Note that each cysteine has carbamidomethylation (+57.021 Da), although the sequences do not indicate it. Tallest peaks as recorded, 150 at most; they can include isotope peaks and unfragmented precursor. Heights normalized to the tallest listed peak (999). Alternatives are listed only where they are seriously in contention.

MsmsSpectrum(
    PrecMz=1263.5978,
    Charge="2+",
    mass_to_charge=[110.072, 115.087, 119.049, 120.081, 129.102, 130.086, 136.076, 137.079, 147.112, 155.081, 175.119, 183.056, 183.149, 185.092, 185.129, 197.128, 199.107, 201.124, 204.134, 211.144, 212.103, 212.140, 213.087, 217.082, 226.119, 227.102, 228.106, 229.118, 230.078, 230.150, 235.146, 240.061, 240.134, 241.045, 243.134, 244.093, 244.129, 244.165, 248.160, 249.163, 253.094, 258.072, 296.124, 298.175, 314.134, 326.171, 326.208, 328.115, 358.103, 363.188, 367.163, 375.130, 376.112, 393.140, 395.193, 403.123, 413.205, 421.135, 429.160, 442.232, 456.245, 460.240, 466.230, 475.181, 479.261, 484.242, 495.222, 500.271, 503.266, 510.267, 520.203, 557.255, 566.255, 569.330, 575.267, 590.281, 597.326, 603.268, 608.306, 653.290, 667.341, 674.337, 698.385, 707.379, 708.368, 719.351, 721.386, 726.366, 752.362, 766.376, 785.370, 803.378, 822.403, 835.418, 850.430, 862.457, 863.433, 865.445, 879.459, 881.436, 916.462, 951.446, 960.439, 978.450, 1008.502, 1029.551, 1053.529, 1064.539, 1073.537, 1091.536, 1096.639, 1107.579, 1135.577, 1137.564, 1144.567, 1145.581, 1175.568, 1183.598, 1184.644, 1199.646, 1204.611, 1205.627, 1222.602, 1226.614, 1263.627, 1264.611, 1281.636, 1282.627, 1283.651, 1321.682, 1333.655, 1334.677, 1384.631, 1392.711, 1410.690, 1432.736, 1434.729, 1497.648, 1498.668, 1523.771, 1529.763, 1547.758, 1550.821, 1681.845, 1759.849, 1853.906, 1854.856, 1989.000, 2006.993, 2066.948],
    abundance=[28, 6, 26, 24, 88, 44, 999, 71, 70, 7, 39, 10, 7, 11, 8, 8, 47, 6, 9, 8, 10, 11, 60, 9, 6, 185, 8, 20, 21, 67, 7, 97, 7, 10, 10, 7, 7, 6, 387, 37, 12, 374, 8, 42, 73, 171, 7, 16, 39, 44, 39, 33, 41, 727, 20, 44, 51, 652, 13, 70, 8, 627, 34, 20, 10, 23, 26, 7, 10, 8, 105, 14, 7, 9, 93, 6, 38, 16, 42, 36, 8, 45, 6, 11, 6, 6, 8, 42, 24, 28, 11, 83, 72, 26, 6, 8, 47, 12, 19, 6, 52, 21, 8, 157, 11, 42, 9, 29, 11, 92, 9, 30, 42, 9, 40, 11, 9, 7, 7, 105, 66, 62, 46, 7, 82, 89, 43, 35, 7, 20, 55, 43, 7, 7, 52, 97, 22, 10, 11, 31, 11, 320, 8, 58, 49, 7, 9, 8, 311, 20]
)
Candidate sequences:
- (+27.99)-DNYVPEVSALEHDIIEVDPDTK | 80%
- something unlisted | 20%
Observed mass: 2525.181 Da
Assignments: y1+ 147.11 | y2+ 248.16 | y3+ 363.19 | y4+ 460.24 | y5+ 575.27 | y6+ 674.34 | y7+ 803.38 | y8+ 916.46 | y9+ 1029.55 | y10+ 1144.57 | y11+ 1281.64 | y12+ 1410.69 | y13+ 1523.77 | y15+ 1681.85 | y18+ 2006.99 | y19++ 1053.53 | b2+ 258.07 | b3+ 421.14 | b4+ 520.20 | b13+ 1497.65 | b18+ 2066.95 | y1-H2O+ 129.10 | y1-NH3+ 130.09 | y2-H2O+ 230.15 | y4-H2O+ 442.23 | y5-H2O+ 557.26 | y7-H2O+ 785.37 | y18-H2O+ 1989.00 | b2-H2O+ 240.06 | b2-NH3+ 241.05 | b3-H2O+ 403.12 | a2+ 230.08 | a3+ 393.14 | int DP-CO 185.09 | int AL 185.13 | int VP 197.13 | int PE-CO 199.11 | int EV-CO 201.12 | int DP 213.09 | int DT 217.08 | int PE 227.10 | int EV 229.12 | int LE 243.13 | int HD 253.09 | int PDT-H2O 296.12 | int PDT 314.13 | int VPE 326.17 | int DPD 328.12 | int PEVS 413.21 | int DPDT 429.16 | int HDII 479.26 | int PEVSA 484.24 | int LEHD 495.22 | int PEVSAL 597.33 | Imm-H 110.07 | Imm-Y 136.08 | Imm-Y isotope 137.08 | int PE isotope 228.11 | y2+ isotope 249.16

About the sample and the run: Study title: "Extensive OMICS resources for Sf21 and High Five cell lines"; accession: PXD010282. Organisms in this study: Spodoptera frugiperda and Trichoplusia ni. The sample: strain: Sf21; material: cells; extract: tryptic peptides, high pH reversed-phase prefractionated; method: MaxQuant Andromeda peak list, HCD FTMS. The peptides come from proteins digested with trypsin. The software merged each recognised isotope cluster into one peak at charge 1.